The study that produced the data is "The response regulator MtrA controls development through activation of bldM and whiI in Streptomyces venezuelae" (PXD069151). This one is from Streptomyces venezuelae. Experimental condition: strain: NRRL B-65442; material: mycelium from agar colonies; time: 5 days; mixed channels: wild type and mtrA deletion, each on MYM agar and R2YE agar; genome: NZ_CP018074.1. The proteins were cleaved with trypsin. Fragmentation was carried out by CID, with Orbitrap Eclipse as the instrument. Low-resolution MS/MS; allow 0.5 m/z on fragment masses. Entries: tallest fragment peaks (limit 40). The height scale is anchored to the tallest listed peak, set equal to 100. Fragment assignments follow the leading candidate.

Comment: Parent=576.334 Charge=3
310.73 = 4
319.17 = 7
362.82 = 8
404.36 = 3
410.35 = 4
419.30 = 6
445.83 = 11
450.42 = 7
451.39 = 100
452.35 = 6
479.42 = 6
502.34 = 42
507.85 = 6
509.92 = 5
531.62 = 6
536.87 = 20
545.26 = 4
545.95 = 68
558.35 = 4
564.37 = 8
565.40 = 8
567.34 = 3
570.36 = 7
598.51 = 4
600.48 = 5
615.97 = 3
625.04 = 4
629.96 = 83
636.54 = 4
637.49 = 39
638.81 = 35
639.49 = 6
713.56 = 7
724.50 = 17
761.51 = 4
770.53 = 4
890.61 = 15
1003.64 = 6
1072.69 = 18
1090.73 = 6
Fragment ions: 451.39 -> y1 | 637.49 -> y2 | 724.50 -> y3 | 362.82 -> y3^2 | 419.30 -> y4^2 | 404.36 -> b1 | 761.51 -> b4 | 890.61 -> b5 | 445.83 -> b5^2 | 1003.64 -> b6 | 502.34 -> b6^2 | 1090.73 -> b7 | 545.95 -> b7^2 | 638.81 -> b8^2 | 410.35 -> y4-H2O^2 | 1072.69 -> b7-H2O | 536.87 -> b7-H2O^2 | 629.96 -> b8-H2O^2 | 452.35 -> y1+i
Peptide: (tmtpro)-VEEVELSWK(tmtpro) (0.99)
Modifications: a TMTpro tag on the N-terminus and a TMTpro tag on K9; Calculated mass: 1725.9798 Da; Matched intensity: 81%; Backbone bonds with an ion: 6 of 8; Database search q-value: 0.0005; Protein match: Glucose-6-phosphate 1-dehydrogenase (zwf, A0A5P2AXC4); Location: 460-468; Protein's organism: Streptomyces venezuelae; Order taken from the database: E2-V4